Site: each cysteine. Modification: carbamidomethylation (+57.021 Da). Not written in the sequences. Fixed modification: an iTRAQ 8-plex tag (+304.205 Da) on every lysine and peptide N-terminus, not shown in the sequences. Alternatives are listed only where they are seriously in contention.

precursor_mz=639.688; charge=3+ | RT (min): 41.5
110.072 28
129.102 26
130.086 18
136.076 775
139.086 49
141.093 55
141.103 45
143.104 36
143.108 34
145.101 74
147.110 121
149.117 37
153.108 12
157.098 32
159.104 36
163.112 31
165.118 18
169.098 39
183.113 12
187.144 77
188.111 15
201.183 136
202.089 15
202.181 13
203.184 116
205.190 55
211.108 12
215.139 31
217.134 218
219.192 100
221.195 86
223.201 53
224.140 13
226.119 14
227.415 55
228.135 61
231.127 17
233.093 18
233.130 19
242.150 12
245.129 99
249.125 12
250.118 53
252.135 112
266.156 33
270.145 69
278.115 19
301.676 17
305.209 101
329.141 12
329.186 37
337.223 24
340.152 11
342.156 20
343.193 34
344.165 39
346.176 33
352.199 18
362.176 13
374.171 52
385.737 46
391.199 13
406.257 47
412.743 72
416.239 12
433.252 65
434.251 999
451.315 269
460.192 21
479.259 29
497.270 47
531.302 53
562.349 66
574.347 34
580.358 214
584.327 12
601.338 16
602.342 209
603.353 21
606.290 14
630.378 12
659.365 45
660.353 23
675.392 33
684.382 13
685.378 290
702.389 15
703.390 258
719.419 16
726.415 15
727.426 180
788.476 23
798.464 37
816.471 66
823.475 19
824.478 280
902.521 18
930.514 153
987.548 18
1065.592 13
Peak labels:
- y1, 451.315
- y2, 580.358
- y3, 727.426
- y4, 824.478
- y4(2+), 412.743
- y5, 987.548
- b1, 434.251
- b2, 531.302
- b3, 602.342
- b4, 703.390
- b5, 816.471
- b6, 930.514
- y2-18, 562.349
- b3-18, 584.327
- b4-18, 685.378
- b5-18, 798.464
- a1, 406.257
- a3, 574.347
- a4, 675.392
- a5, 788.476
- a6, 902.521
- PA-28 internal, 141.103
- PA internal, 169.098
- TI-28 internal, 187.144
- TI internal, 215.139
- PF-28 internal, 217.134
- IN internal, 228.135
- PF internal, 245.129
- PAT-18 internal, 252.135
- PAT internal, 270.145
- PFE internal, 374.171
- PATIN internal, 497.270
- immonium Y, 136.076
- whole tag, 305.209
Ranking:
- EPATINYPFEK: 99%
Formula: C75[13C]14H137N19[15N]2O25; Calculated mass: 1916.0505 Da; Share of listed intensity explained: 70%; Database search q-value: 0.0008; Residues the ladder does not order: none

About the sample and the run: Origin (species): Capra hircus. Sample conditions: strain: Anhui white goat; material: ovary; itraq mix: prepubertal and pubertal ovaries. Digestion: trypsin. The measurements were made on Q Exactive HF.